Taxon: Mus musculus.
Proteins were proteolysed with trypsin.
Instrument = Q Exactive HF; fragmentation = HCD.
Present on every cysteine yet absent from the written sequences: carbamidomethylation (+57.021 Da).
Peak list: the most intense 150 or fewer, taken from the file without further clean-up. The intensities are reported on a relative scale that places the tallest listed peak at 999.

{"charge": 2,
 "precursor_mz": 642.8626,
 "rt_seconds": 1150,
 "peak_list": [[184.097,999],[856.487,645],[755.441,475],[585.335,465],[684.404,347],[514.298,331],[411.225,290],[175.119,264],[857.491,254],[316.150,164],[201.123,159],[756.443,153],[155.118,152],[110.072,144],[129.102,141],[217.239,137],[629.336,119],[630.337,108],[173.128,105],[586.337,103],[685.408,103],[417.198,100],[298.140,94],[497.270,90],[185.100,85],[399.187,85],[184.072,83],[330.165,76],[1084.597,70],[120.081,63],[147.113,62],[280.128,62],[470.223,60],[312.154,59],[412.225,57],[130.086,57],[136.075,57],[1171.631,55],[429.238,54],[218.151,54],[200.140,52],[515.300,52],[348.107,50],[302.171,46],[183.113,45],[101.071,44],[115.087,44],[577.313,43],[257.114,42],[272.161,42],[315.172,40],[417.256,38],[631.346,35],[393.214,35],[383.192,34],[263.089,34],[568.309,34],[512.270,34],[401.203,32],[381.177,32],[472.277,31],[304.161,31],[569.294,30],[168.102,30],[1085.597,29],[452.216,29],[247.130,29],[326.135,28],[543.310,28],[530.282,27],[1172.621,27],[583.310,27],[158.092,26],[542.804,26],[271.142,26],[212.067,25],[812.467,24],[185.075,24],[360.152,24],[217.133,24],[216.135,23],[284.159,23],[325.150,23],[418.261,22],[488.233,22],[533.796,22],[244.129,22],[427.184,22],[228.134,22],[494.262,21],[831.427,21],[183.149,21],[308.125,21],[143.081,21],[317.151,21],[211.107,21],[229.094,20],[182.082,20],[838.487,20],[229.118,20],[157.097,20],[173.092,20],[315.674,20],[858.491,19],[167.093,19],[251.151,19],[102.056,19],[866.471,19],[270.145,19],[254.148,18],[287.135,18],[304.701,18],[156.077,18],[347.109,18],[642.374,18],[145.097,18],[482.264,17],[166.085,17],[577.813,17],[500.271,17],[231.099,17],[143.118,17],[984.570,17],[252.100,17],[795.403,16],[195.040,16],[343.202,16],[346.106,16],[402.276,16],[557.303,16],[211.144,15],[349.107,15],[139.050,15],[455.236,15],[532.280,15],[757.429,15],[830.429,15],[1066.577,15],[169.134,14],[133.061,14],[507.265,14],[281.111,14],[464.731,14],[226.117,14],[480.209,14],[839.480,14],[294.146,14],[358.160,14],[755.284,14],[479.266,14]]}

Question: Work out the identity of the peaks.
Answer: 102.056 [immonium E]; 145.097 [TA-CO internal]; 158.092 [y1-NH3]; 173.092 [TA internal]; 173.128 [a2]; 175.119 [y1]; 183.113 [b2-H2O]; 183.149 [PI-CO internal]; 201.123 [b2]; 211.144 [PI internal]; 254.148 [TAV-H2O internal]; 272.161 [TAV internal]; 287.135 [y2-NH3]; 298.140 [SK[Succinyl]-H2O internal]; 302.171 [K[Succinyl]T-CO internal]; 304.161 [y2]; 312.154 [K[Succinyl]T-H2O internal]; 316.150 [SK[Succinyl] internal]; 317.151 [SK[Succinyl] internal isotope]; 330.165 [K[Succinyl]T internal]; 383.192 [K[Succinyl]TA-H2O internal]; 399.187 [SK[Succinyl]T-H2O internal]; 401.203 [K[Succinyl]TA internal]; 411.225 [b3-H2O]; 412.225 [b3-H2O isotope]; 417.198 [SK[Succinyl]T internal]; 429.238 [b3]; 488.233 [SK[Succinyl]TA internal]; 497.270 [y4-NH3]; 500.271 [K[Succinyl]TAV internal]; 512.270 [b4-H2O]; 514.298 [y4]; 515.300 [y4 isotope]; 530.282 [b4]; 533.796 [y9-H2O++]; 542.804 [y9++]; 543.310 [y9++ isotope]; 568.309 [y5-NH3]; 577.313 [y10-H2O++]; 577.813 [y10-H2O++ isotope]; 583.310 [b5-H2O]; 585.335 [y5]; 586.337 [y5 isotope]; 684.404 [y6]; 685.408 [y6 isotope]; 755.441 [y7]; 756.443 [y7 isotope]; 856.487 [y8]; 857.491 [y8 isotope]; 858.491 [y8 2nd isotope]; 1084.597 [y9]; 1085.597 [y9 isotope]; 1171.631 [y10]

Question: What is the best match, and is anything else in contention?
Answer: ISK[Succinyl]TAVAPIER, probability 90%

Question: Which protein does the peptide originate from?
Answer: ADP/ATP translocase 2 (Slc25a5, P51881), residues 21 to 31.

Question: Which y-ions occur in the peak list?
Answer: y1, y2, y4, y5, y6, y7, y8, y9 and y10.